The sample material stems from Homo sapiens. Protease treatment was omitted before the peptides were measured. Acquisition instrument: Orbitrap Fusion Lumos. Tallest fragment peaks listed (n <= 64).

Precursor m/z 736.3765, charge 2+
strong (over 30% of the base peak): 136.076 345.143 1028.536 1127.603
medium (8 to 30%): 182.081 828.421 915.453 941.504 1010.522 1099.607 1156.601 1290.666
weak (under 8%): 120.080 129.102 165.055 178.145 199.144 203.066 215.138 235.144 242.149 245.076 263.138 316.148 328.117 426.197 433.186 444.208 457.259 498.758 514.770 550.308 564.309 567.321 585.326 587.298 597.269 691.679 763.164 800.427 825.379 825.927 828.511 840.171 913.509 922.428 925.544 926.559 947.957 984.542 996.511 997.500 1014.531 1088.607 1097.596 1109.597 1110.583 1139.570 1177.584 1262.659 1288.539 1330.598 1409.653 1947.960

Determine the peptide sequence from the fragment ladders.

The 2+ precursor ion, m/z 736.3765, has neutral mass 1470.738 Da.

Reading from the C-terminal end, the y series starts at water plus a proton (19.018):
y1 182.081: +163.063 = Y
y2 345.143: +163.062 = Y
y ion 800.427: +455.284 = an open gap
y ion 915.453: +115.026 = D
y ion 1156.601: +241.148 = maybe L/I + Q; order not shown
From the last y ion up to MH+: 315.14 = an open gap

b fragments, read from the N-terminus, starting with one proton (1.007):
b2 203.066: +202.059 = maybe A + M, or C + V, or D + S; order not shown
b3 316.148: +113.082 = L/I
b4 444.208: +128.060 = Q
b ion 828.421: +384.213 = an open gap
b ion 941.504: +113.083 = L/I
b ion 1028.536: +87.032 = S
b ion 1127.603: +99.067 = V
b ion 1290.666: +163.063 = Y
Last b ion to MH+ minus water: 163.07 = Y

Across the two ladders, b 444.208 to the complement of y 915.453: 113.09 = L/I
Across the two ladders, b 828.421 to the complement of y 800.427: 156.10 = R

So far the sequence reads [202.059]LQLDRLSVYY, with masses in place of the unread parts. L is written for L/I.

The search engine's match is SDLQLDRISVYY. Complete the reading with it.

202.059 Da is SD, whose residues add up to 202.059.
Peptide mass: 1470.735 Da (calculated).

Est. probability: 0.99
Peak identities: y1+ +Y (182.081) | y2+ +Y (345.143) | y6+ (800.427) | y7+ +D (915.453) | y9+ +QL (1156.601) | b2+ +SD (203.066) | b3+ +L (316.148) | b4+ +Q (444.208) | b7+ +LDR (828.421) | b8+ +I (941.504) | b9+ +S (1028.536) | b9++ (514.770) | b10+ +V (1127.603) | b10++ (564.309) | b11+ +Y (1290.666) | y9-NH3+ (1139.570) | b4-H2O+ (426.197) | b9-H2O+ (1010.522) | b10-H2O+ (1109.597) | b10-NH3+ (1110.583) | a8+ (913.509) | a10+ (1099.607) | internal VY-CO (235.144) | internal LQ (242.149) | internal VY (263.138) | imm. Y (136.076)